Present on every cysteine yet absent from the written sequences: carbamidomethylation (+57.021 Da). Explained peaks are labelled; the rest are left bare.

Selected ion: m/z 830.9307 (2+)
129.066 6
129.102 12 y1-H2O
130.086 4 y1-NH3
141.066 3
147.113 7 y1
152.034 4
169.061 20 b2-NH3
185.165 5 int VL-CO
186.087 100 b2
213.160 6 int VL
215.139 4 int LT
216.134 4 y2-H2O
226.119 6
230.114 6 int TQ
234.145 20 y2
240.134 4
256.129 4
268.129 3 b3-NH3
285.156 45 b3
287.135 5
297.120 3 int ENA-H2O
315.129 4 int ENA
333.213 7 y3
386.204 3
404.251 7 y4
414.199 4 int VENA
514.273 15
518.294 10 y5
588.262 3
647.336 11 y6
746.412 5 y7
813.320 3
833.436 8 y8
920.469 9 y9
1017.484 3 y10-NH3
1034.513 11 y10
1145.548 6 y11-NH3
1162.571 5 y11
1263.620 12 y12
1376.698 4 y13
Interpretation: GQVLTQNSSVENAVSK
Est. probability: 99%
Mods: none; Molecular formula: C68H117N21O27; Monoisotopic mass: 1659.8428 Da; Precursor error: +2.4 ppm; Share of listed intensity explained: 86%; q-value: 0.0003; Protein match: Methyl-accepting chemotaxis protein (TDE_1054, Q73NU8); Species: Treponema denticola; Measured neutral mass: 1659.847 Da

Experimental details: The sample comes from Treponema denticola ATCC 35405. Experimental condition: strain: ATCC 35405. Cleavage enzyme: trypsin. Fragment spectra were generated by HCD and measured on Q Exactive.